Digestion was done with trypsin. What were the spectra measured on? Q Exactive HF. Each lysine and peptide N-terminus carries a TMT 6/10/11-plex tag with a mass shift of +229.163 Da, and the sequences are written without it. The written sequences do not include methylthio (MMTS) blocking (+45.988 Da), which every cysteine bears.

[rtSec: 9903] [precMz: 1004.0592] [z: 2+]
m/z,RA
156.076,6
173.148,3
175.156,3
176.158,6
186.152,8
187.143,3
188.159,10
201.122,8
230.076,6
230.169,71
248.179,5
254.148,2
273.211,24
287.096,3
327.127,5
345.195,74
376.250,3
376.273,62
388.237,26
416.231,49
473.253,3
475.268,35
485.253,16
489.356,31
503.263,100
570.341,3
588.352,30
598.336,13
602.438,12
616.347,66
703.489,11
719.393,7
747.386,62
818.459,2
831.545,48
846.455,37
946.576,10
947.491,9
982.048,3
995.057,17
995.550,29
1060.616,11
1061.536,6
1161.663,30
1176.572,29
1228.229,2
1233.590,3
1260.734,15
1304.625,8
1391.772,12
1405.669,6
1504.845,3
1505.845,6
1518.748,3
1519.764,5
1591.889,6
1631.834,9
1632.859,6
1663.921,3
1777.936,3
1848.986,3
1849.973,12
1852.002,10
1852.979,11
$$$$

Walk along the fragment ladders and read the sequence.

At charge 2+, a precursor m/z of 1004.0592 gives a neutral mass of 2006.104 Da.

The y ions, taken from the C-terminus, build up from water plus a proton (19.018):
y1 376.273: +357.255 = K(+229.16)
y2 489.356: +113.083 = L/I
y3 602.438: +113.082 = L/I
y4 703.489: +101.051 = T
y? 831.545: +128.056 = maybe Q, or A + G; order not shown
y? 946.576: +115.031 = D
y? 1060.616: +114.040 = N
y? 1161.663: +101.047 = T
y? 1260.734: +99.071 = V
y? 1391.772: +131.038 = M
y? 1504.845: +113.073 = L/I
y? 1591.889: +87.044 = S
Difference between MH+ and the last y ion: 415.22 = maybe A + D, or E + G, after taking off the terminal +229.16; order not shown

Reading from the N-terminal end, the b series starts at a proton (1.007):
b1 345.195: +344.188 = D with the terminal +229.16
b2 416.231: +71.036 = A
b3 503.263: +87.032 = S
b4 616.347: +113.084 = L/I
b5 747.386: +131.039 = M
b6 846.455: +99.069 = V
b7 947.491: +101.036 = T
b8 1061.536: +114.045 = N
b9 1176.572: +115.036 = D
b10 1233.590: +57.018 = G
b11 1304.625: +71.035 = A
b12 1405.669: +101.044 = T
b13 1518.748: +113.079 = L/I
b14 1631.834: +113.086 = L/I
Taking water and the last b ion from MH+ leaves 357.27 = K(+229.16)

The spectrum matches DASLMVTNDGATILK, whose calculated mass is 2006.112 Da. Note that the steps do not separate L from I.

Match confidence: 99%
Annotation: 201.122 -> SL internal, 230.076 -> ND internal, 230.169 -> tag ion, 287.096 -> NDG internal, 345.195 -> b1, 376.273 -> y1, 388.237 -> a2, 416.231 -> b2, 475.268 -> a3, 485.253 -> b3-18, 489.356 -> y2, 503.263 -> b3, 588.352 -> a4, 598.336 -> b4-18, 602.438 -> y3, 616.347 -> b4, 703.489 -> y4, 719.393 -> a5, 747.386 -> b5, 818.459 -> a6, 831.545 -> y6, 846.455 -> b6, 946.576 -> y7, 947.491 -> b7, 995.057 -> prec-18^2, 995.550 -> prec-17^2, 1060.616 -> y8, 1061.536 -> b8, 1161.663 -> y9, 1176.572 -> b9, 1233.590 -> b10, 1260.734 -> y10, 1304.625 -> b11, 1391.772 -> y11, 1405.669 -> b12, 1504.845 -> y12, 1518.748 -> b13, 1591.889 -> y13, 1631.834 -> b14